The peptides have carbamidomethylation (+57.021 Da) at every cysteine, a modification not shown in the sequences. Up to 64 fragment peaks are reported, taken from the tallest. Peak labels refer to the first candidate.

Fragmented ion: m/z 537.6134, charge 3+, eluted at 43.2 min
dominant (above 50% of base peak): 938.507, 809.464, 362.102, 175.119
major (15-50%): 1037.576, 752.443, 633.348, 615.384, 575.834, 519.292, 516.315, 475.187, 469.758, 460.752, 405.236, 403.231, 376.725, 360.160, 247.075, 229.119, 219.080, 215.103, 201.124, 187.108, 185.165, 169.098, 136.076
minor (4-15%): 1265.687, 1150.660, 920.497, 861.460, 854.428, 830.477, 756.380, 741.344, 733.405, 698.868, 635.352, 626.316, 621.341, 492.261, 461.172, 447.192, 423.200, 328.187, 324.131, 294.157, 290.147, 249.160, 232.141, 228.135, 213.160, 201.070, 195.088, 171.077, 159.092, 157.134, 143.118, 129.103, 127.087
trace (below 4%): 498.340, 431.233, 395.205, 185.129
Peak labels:
  175.119 y(1)
  290.147 y(2)
  403.231 y(3)
  516.315 y(4)
  615.384 y(5)
  752.443 y(6)
  376.725 y(6)++
  809.464 y(7)
  405.236 y(7)++
  938.507 y(8)
  469.758 y(8)++
  1037.576 y(9)
  519.292 y(9)++
  1150.660 y(10)
  575.834 y(10)++
  1265.687 y(11)
  633.348 y(11)++
  698.868 y(12)++
  756.380 y(13)++
  215.103 b(2)
  461.172 b(4)
  920.497 y(8)-H2O
  460.752 y(8)-H2O++
  187.108 a(2)
  185.165 internal LV-CO
  195.088 internal GH
  201.124 internal DL-CO
  213.160 internal LV
  219.080 internal DM-CO
  229.119 internal DL
  247.075 internal DM
  294.157 internal GHV
  324.131 internal EGH
  328.187 internal DLV
  360.160 internal MDL
  362.102 internal DMD
  423.200 internal VEGH
  475.187 internal DMDL
Sequence: VDMDLVEGHVLIDR
Certainty: secure
Error: +3.1 ppm
Matched intensity: 83%
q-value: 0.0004
Observed mass: 1609.818 Da

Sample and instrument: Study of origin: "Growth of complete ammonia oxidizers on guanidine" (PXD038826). The analysed material came from Candidatus Nitrospira inopinata. Protein digestion was performed with trypsin. Mass spectrometer Q Exactive HF, fragmentation HCD.